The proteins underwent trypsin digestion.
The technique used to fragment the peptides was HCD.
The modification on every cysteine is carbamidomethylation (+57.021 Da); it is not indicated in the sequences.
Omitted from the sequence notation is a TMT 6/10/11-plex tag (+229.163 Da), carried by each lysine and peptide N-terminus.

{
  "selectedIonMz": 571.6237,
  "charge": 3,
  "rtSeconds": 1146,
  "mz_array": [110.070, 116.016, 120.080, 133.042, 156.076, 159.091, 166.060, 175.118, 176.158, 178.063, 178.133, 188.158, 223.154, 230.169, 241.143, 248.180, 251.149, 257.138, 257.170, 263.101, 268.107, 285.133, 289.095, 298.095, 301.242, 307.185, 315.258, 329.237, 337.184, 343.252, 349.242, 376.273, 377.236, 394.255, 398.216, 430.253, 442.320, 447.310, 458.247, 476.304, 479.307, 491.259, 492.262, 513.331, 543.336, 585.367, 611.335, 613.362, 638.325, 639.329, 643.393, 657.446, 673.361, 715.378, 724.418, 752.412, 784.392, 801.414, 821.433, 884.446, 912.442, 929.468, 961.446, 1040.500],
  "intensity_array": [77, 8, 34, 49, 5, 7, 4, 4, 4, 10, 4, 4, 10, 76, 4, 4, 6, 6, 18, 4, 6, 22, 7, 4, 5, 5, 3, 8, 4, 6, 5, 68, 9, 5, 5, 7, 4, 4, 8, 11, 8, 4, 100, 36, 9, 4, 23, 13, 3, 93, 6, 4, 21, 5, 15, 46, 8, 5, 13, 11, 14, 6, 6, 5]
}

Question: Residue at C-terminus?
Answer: K (lysine).

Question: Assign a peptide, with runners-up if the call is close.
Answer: {"FDFLCQCHK": "high"}

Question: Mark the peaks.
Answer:
y1 376.273
y2 513.331
y2^2 257.170
y3 673.361
y3^2 337.184
y4 801.414
y5 961.446
b1 377.236
b2 492.262
b3 639.329
b4 752.412
b5 912.442
b6 1040.500
y4-NH3 784.392
a1 349.242
a3 611.335
a4 724.418
a5 884.446
int(DF) 263.101
int(CQ) 289.095
int(CH) 298.095
imm H 110.070
imm F 120.080
imm C(cam) 133.042
cleaved tag 230.169

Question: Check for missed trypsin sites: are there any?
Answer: No site was missed.

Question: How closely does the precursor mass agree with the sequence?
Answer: The calculated m/z equals 571.6266; accordingly, the error equals -5.1 ppm.

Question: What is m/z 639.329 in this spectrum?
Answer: The ion b3 accounts for m/z 639.329: the first 3 residues (FDF), charge 1+.

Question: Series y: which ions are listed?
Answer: y1, y2, y3, y4 and y5.